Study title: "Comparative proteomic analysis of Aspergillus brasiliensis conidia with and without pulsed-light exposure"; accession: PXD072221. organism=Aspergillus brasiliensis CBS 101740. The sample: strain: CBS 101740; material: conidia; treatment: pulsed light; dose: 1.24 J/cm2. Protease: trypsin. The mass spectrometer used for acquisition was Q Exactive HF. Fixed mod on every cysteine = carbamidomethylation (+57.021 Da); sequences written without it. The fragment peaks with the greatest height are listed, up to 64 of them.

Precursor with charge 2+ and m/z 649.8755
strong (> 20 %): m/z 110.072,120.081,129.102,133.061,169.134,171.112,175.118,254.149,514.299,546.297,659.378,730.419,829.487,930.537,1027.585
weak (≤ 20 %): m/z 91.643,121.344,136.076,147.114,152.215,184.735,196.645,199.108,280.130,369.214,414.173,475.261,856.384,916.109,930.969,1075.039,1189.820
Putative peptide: ASLPTVALAASAAR, high
PTMs: none | Chemical formula: C56H99N17O18 | Precursor error: +0.8 ppm | Order not fixed by the main ion series: A1-L3, A10-A13
Labelled peaks:
int. VA: 171.112
y1: 175.118
int. PT: 199.108
b3-18: 254.149
b4: 369.214
y5: 475.261
y11(2+): 514.299
y6: 546.297
y7: 659.378
y8: 730.419
y9: 829.487
y10: 930.537
y11: 1027.585